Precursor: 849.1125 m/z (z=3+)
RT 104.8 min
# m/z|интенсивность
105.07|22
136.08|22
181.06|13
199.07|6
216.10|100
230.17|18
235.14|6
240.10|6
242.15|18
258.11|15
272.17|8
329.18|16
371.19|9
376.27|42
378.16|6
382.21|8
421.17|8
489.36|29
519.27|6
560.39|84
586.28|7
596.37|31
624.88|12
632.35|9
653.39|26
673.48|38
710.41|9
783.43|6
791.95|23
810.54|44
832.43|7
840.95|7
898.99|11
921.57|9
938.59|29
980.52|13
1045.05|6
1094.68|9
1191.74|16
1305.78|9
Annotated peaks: 376.27 (y1 +K(+229.16)), 489.36 (y2 +L), 560.39 (y3 +A), 673.48 (y4 +I), 810.54 (y5 +H), 938.59 (y6 +Q), 1094.68 (y8 +GV), 1191.74 (y9 +P), 596.37 (y9²⁺), 624.88 (y10²⁺ +G), 1305.78 (y11 +G), 653.39 (y11²⁺), 710.41 (y12²⁺ +N), 791.95 (y13²⁺ +Y), 898.99 (y15²⁺ +VD), 980.52 (y16²⁺ +Y), 1045.05 (y17²⁺ +E), 216.10 (b2 +SQ), 329.18 (b3 +I), 586.28 (b5 +QE), 921.57 (y6-NH3), 783.43 (y13-NH3²⁺), 840.95 (y14-NH3²⁺), 199.07 (b2-NH3), 240.10 (int QE-H2O), 242.15 (int QI), 258.11 (int QE), 371.19 (int IQE), 378.16 (int YVD), 382.21 (int PGVQ), 421.17 (int QEY), 519.27 (int PGVQH), 632.35 (int PGVQHI), 136.08 (imm. Y), 230.17 (whole tag)
Putative peptide: SQIQEYVDYNGGPGVQHIALK(+229.16), probability 99%
Monoisotopic mass: 2544.3175 Da
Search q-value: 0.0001
From protein: 4-hydroxyphenylpyruvate dioxygenase (HPD, A0ABI7Z1G3)
Protein positions: 250-270
Organism: Felis catus
Observed mass: 2544.316 Da
Stretches of unproven order: S1-Q2, V7-D8, G14-V15

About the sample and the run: Material from Felis catus was analysed. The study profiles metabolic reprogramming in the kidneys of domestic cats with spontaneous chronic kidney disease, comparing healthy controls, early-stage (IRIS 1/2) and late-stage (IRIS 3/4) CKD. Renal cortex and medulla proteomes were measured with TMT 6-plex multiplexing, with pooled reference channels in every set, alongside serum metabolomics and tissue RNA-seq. Sample conditions: material: kidney cortex. The protein sample was treated with trypsin for digestion. The instrument in this experiment was Orbitrap Fusion Lumos.